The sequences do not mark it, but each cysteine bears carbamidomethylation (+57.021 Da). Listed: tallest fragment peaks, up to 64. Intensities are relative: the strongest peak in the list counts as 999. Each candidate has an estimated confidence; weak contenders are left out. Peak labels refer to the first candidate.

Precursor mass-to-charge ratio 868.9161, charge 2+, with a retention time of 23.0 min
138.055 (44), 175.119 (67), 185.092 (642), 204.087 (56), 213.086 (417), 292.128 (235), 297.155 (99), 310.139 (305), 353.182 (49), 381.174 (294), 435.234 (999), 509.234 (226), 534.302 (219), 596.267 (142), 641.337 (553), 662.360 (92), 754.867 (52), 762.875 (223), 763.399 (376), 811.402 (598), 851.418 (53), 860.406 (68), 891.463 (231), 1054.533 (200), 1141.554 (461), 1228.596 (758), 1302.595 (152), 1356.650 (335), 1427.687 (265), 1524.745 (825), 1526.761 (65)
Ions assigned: [(175.119, "y1"), (185.092, "a2"), (213.086, "b2"), (292.128, "b3-H2O"), (297.155, "internal PAQ"), (310.139, "b3"), (353.182, "a4"), (381.174, "b4"), (435.234, "y3"), (509.234, "b5"), (534.302, "y4"), (596.267, "b6"), (662.360, "y5"), (762.875, "y13^2"), (811.402, "y14^2"), (860.406, "parent-NH3^2"), (891.463, "y7"), (1054.533, "y8"), (1141.554, "y9"), (1228.596, "y10"), (1302.595, "b12"), (1356.650, "y11"), (1427.687, "y12"), (1524.745, "y13")]
Peptide call: DPPAQSSYQTQVPYR
How sure: firm
Other contenders: nothing close
PTMs: none; Share of listed intensity explained: 87%; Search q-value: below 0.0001; Protein match: Uncharacterized protein (NEZAVI_LOCUS10562, A0A9P0HH01); Location: 148-162; Species: Nezara viridula

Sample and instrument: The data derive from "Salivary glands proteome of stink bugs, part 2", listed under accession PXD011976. The sample was obtained from Nezara viridula. Protein cleavage by trypsin. Mass spectrometer used: Q Exactive Plus.